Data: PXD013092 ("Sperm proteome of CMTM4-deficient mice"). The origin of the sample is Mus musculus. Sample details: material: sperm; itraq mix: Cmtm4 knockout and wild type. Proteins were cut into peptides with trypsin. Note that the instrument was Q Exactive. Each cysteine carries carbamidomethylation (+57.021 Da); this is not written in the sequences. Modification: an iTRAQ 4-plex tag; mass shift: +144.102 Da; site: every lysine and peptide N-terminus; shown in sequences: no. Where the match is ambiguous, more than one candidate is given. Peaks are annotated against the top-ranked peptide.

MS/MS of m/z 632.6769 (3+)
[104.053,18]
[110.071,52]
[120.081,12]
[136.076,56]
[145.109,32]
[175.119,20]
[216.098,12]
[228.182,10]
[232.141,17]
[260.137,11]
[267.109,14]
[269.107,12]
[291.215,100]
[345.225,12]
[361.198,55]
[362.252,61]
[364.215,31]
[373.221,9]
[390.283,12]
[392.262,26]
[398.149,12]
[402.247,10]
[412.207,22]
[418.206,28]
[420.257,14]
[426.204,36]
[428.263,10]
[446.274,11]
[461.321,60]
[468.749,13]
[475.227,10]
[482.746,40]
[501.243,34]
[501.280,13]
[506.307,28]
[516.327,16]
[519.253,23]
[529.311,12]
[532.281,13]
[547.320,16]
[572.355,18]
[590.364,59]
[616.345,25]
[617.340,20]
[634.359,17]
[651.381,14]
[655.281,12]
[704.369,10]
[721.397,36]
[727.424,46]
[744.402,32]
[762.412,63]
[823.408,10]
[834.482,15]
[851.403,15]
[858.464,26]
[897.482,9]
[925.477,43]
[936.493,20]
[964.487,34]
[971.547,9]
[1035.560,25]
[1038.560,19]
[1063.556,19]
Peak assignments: y1+ +K at 291.215; y2+ +A at 362.252; y3+ +V at 461.321; y4+ +E at 590.364; y5+ +H at 727.424; y5++ at 364.215; y6+ +M at 858.464; y7+ +L at 971.547; b1+ +S at 232.141; b2+ +L at 345.225; b3+ +T at 446.274; b4+ +T at 547.320; b5+ +S at 634.359; b6+ +Q at 762.412; b7+ +Y at 925.477; b8+ +L at 1038.560; y4-H2O+ at 572.355; b3-H2O+ at 428.263; b4-H2O+ at 529.311; b5-H2O+ at 616.345; b6-H2O+ at 744.402; a7+ at 897.482; SQ internal at 216.098; HE internal at 267.109; MH internal at 269.107; MHE internal at 398.149; imm(M) at 104.053; imm(H) at 110.071; imm(Y) at 136.076; whole tag at 145.109
Plausible peptides:
1. SLTTSQYLMHEVAK: 99%
Modifications: only the fixed ones | Molecular formula: C78[13C]6H138N20[15N]2O25S | Calculated monoisotopic mass: 1895.0066 Da | Error: +1.2 ppm | Matched intensity: 57% | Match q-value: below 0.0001 | Species: Mus musculus | Neutral mass: 1895.009 Da